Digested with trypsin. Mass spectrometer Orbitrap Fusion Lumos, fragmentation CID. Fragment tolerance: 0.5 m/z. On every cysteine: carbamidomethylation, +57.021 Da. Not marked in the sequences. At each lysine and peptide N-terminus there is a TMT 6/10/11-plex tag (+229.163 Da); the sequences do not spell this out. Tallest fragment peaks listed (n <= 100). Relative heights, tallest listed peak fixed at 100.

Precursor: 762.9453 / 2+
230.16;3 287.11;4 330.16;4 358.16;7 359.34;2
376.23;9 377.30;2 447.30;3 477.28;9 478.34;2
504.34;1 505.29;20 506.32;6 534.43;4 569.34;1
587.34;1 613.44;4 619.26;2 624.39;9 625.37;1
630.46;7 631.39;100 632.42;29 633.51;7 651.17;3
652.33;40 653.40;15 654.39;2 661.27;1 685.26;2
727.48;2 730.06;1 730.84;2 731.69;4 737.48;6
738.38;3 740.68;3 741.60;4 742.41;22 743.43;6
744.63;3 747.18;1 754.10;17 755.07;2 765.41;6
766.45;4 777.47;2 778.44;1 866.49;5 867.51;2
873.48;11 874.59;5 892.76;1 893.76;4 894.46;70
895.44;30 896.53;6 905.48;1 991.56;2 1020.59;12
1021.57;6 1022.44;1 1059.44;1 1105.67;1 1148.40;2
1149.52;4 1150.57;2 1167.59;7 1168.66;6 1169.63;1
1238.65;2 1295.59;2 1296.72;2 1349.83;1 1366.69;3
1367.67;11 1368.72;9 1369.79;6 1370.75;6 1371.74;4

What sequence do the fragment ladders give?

The 2+ precursor ion, m/z 762.9453, has neutral mass 1523.876 Da.

y series, C-terminal residue first, counted from water plus a proton (19.018):
y1 376.23: +357.21 = K(+229.16)
y3 534.43: +158.20 = maybe A + S, or G + T; order not shown
y4 631.39: +96.96 = P
y6 873.48: +242.09 = maybe E + L/I, or N + Q; order not shown
y7 1020.59: +147.11 = F
y8 1167.59: +147.00 = F
MH+ - last y ion: 357.29 = maybe Q, or A + G, after taking off the terminal +229.16; order not shown

Take a proton (1.007) as the start and read the b series from the N-terminus:
b1 287.11: +286.10 = G with the terminal +229.16
b2 358.16: +71.05 = A
b3 505.29: +147.13 = F
b4 652.33: +147.04 = F
b5 765.41: +113.08 = L/I
b6 894.46: +129.05 = E

Together the steps give GAFFLEP<gap 158.20>K, with each open stretch written as its mass. Read L as L or I.

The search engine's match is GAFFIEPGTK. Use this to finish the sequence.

GT accounts for the 158.20 gap (calc. 158.069).
Peptide mass: 1523.875 Da (calculated).

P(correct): 0.99
Peaks accounted for:
- b1, 287.11
- a2, 330.16
- b2, 358.16
- b2+i, 359.34
- y1, 376.23
- y1+i, 377.30
- y2 or a3, 477.28
- b3, 505.29
- b3+i, 506.32
- y3, 534.43
- y4-H2O, 613.44
- a4, 624.39
- y4, 631.39
- y4+i, 632.42
- b4, 652.33
- b4+i, 653.40
- a5, 737.48
- y5-H2O, 742.41
- precursor-H2O(2+), 754.10
- b5, 765.41
- b5+i, 766.45
- a6, 866.49
- y6, 873.48
- y6+i, 874.59
- b6, 894.46
- b6+i, 895.44
- y7, 1020.59
- y7+i, 1021.57
- y8, 1167.59
- y8+i, 1168.66